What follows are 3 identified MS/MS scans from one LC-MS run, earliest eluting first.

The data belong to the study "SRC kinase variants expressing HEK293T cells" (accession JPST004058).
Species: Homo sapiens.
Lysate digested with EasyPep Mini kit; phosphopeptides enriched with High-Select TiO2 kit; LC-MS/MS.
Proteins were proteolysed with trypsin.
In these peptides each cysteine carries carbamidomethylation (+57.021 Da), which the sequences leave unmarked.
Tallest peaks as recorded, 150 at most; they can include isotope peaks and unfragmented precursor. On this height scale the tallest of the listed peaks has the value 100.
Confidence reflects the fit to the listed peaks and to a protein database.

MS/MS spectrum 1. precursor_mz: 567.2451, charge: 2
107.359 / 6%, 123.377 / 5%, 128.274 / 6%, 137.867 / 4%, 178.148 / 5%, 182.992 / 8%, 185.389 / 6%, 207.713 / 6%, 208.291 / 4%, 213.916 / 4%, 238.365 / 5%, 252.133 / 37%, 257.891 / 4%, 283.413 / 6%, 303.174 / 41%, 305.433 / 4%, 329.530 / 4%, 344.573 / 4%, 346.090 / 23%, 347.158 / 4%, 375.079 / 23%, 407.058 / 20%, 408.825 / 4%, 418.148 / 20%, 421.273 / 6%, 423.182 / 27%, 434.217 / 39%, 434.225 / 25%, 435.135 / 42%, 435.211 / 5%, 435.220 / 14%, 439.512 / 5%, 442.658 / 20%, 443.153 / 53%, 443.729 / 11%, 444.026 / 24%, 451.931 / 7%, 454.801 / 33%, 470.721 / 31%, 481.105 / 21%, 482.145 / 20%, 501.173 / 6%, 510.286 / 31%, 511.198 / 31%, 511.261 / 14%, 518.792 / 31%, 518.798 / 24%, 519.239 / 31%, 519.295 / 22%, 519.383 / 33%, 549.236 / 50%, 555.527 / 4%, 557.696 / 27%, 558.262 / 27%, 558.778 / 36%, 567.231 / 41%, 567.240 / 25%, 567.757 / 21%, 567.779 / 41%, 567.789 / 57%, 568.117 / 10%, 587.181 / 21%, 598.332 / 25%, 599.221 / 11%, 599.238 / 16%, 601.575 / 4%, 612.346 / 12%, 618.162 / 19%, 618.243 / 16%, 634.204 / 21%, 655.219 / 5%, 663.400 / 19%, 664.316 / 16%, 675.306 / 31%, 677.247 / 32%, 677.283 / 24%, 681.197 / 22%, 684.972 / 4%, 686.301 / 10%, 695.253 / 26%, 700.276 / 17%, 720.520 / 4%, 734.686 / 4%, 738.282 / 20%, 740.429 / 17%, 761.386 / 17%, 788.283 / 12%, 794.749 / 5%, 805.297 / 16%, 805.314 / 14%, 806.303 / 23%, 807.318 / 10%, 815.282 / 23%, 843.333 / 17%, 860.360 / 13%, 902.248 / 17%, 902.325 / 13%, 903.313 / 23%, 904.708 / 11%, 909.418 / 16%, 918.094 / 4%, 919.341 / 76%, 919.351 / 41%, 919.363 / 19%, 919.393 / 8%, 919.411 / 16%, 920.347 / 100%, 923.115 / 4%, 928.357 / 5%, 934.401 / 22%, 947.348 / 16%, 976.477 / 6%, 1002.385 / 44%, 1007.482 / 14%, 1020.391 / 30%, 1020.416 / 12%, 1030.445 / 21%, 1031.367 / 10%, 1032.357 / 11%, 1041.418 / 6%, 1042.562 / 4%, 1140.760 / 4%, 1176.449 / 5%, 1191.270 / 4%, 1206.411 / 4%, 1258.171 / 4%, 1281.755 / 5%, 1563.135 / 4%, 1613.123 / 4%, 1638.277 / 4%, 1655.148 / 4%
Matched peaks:
303.174: y2 +QR
434.217: y3 +M
677.247: y4 +Y[Phospho]
805.314: y5 +Q
919.351: y6 +N
1020.391: y7 +T
700.276: b5
788.283: y5-NH3
902.325: y6-NH3
1002.385: y7-H2O
567.240: p++
Call: LTNQY[Phospho]MQR, probability 90%
Monoisotopic mass: 1132.4736 Da | Mass error: +1.8 ppm | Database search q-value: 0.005

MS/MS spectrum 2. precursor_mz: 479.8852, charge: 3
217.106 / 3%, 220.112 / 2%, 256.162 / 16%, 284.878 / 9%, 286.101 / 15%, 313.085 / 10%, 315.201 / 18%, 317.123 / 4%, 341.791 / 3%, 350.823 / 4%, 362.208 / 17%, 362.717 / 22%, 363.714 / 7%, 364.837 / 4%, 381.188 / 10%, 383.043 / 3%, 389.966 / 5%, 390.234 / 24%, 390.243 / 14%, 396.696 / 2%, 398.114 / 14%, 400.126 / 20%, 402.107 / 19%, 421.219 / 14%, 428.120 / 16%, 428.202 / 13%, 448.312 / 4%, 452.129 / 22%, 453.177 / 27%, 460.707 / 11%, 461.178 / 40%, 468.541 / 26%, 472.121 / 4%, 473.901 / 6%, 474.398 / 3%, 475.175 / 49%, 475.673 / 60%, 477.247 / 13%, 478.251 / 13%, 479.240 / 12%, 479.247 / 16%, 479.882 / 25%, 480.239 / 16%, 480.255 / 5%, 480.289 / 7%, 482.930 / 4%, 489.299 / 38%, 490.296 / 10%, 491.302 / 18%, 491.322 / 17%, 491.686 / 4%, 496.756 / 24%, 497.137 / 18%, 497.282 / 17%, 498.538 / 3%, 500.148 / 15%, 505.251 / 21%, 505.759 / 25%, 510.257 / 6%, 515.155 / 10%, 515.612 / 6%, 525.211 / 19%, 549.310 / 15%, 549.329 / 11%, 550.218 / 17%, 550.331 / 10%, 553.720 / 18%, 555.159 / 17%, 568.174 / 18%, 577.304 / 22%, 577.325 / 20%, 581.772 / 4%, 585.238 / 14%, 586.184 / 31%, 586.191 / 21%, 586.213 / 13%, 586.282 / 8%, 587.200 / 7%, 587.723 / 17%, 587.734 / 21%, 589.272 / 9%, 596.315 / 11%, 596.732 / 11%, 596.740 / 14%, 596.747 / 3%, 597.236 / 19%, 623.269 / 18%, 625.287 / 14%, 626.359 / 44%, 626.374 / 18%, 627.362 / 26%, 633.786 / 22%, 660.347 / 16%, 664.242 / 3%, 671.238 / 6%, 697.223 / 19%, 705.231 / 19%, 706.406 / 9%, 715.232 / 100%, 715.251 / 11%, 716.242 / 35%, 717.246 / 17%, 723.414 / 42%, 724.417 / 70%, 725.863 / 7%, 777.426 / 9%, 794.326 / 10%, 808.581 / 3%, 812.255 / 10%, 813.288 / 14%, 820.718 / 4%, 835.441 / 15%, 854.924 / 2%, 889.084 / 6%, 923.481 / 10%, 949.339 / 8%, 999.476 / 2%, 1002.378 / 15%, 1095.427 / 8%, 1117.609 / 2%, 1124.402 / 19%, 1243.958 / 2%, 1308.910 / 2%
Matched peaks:
390.234: y4
489.299: y5 +V
626.359: y6 +H
723.414: y7 +P
362.208: y7++
923.481: y9 +AE
505.759: y10++ +S
428.120: b3 +PY[Phospho]S
515.155: b4 +S
586.191: b5 +A
715.232: b6 +E
949.339: b8 +PH
475.175: b8++
596.740: b11++ +VSG
835.441: y8-NH3
496.756: y10-H2O++
497.137: b4-H2O
568.174: b5-H2O
697.223: b6-H2O
587.734: b11-H2O++
400.126: a3
479.882: p+++
381.188: internal-HVSG
421.219: internal-PHVS
577.304: internal-PHVSGV
597.236: b11++ 13C
627.362: y6 13C
716.242: b6 13C
717.246: b6 13C2
Call: PY[Phospho]SSAEPHVSGVK, probability 99%
Monoisotopic mass: 1436.6337 Da | Mass error: +0.0 ppm

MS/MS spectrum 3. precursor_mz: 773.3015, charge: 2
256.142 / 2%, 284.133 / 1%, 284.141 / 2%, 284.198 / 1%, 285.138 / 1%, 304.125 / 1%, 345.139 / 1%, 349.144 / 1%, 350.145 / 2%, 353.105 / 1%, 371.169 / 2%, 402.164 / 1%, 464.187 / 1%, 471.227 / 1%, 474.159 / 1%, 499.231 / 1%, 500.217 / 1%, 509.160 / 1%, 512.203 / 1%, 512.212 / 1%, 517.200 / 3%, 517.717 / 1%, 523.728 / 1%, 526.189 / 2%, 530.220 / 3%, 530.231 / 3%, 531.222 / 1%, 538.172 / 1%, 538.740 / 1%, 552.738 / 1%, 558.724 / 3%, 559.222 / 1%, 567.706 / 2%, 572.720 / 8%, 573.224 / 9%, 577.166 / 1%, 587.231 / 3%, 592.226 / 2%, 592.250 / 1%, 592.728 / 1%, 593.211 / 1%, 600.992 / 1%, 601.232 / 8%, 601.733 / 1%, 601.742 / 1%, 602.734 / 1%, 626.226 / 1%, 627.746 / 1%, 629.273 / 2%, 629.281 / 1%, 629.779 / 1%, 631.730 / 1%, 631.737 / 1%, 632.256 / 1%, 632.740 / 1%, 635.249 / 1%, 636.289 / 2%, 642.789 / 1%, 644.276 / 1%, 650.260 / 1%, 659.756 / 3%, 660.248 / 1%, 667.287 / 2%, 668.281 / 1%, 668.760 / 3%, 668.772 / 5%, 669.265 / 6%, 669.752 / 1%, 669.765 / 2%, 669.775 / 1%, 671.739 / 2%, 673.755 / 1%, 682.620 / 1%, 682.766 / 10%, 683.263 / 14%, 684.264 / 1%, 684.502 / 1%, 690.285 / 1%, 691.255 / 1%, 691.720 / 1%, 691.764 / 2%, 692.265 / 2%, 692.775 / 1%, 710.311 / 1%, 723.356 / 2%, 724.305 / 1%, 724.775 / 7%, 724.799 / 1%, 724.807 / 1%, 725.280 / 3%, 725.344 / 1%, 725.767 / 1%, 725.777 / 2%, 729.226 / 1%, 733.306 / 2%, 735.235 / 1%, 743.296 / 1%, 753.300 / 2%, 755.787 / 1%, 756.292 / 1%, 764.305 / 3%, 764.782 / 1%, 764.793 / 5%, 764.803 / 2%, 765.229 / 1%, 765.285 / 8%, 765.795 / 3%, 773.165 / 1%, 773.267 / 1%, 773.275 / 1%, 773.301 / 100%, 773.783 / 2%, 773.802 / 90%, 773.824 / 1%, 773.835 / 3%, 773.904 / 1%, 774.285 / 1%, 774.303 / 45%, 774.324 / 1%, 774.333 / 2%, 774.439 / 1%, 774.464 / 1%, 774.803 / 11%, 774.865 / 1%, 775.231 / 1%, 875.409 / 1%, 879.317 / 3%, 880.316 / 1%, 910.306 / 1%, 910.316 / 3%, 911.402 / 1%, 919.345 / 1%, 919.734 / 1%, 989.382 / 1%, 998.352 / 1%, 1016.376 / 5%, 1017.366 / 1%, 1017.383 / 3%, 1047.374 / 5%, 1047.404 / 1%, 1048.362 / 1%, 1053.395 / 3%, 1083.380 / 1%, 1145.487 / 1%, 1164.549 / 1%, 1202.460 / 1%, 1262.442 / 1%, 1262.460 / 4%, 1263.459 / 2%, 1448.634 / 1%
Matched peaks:
345.139: y2 +YY
402.164: y3 +G
530.220: y4 +Q
667.287: y5 +H
910.316: y6 +Y[Phospho]
1047.374: y7 +H
1262.460: y9 +SQ
631.737: y9++
724.775: y10++ +W
284.141: b2 +PW
371.169: b3 +S
499.231: b4 +Q
636.289: b5 +H
879.317: b6 +Y[Phospho]
1016.376: b7 +H
572.720: b8++ +Q
601.232: b9++ +G
682.766: b10++ +Y
512.212: y4-H2O
650.260: y5-NH3
998.352: b7-H2O
592.226: b9-H2O++
673.755: b10-H2O++
256.142: a2
724.305: p-H3PO4++
764.305: p-H2O++
764.793: p-NH3++
773.301: p++
531.222: y4 13C
573.224: b8++ 13C
592.728: b9-H2O++ 13C
601.733: b9++ 13C
683.263: b10++ 13C
724.807: p-H3PO4++ 13C
725.280: y10++ 13C
725.777: y10++ 13C2
764.803: p-H2O++ 13C
773.802: p++ 13C
880.316: b6 13C
1017.383: b7 13C
1263.459: y9 13C
Call: PWSQHY[Phospho]HQGYY, probability 99%
Monoisotopic mass: 1544.5874 Da | Mass error: +0.7 ppm | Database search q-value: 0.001